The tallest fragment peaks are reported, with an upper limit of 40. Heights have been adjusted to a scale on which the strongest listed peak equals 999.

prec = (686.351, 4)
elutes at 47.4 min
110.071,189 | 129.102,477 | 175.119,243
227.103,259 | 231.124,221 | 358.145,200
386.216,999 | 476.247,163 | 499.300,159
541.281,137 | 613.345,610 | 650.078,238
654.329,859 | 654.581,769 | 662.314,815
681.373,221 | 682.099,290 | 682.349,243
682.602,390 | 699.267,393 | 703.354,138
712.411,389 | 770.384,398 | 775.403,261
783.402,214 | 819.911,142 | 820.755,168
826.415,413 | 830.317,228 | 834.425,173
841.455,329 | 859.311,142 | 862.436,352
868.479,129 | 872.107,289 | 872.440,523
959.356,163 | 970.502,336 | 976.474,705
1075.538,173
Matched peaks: 175.119 y1 +R | 476.247 y4 +TAE | 662.314 y6 +GE | 775.403 y7 +L | 862.436 y8 +S | 976.474 y9 +N | 1075.538 y10 +V | 783.402 y22^3 | 826.415 y23^3 +E | 872.107 y24^3 +H | 654.329 y24^4 | 770.384 b14^2 | 834.425 b15^2 +K | 682.099 p-NH3^4 | 110.071 imm(H) | 654.581 y24^4 isotope | 682.349 p-NH3^4 isotope | 682.602 p-NH3^4 2nd isotope | 872.440 y24^3 isotope
Call: KHEGFERDLAALGDKVNSLGETAER (0.90)
Elemental formula: C116H188N36O41
Theoretical neutral mass: 2741.3733 Da
Matched intensity: 55%
Bond coverage: 11 of 24
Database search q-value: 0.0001
Source protein: Spectrin alpha chain, non-erythrocytic 1 (SPTAN1, Q13813)
Location: 1274-1298
Protein's organism: Homo sapiens
Observed mass: 2741.375 Da

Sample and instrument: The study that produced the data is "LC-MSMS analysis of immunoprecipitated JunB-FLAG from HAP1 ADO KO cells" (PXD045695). Organism(s): Homo sapiens. The sample: strain: HAP1; material: cells; genotype: ADO knockout, transfected with JUNB-FLAG plasmid; health: chronic myelogenous leukemia derived cell line; treatment: non-targeting control siRNA; dose: 25 nM siRNA; medium: IMDM; extract: JUNB-FLAG immunoprecipitation (Flag-Trap), Arg-C digest. Fragmentation was carried out by HCD, with Orbitrap Eclipse as the instrument.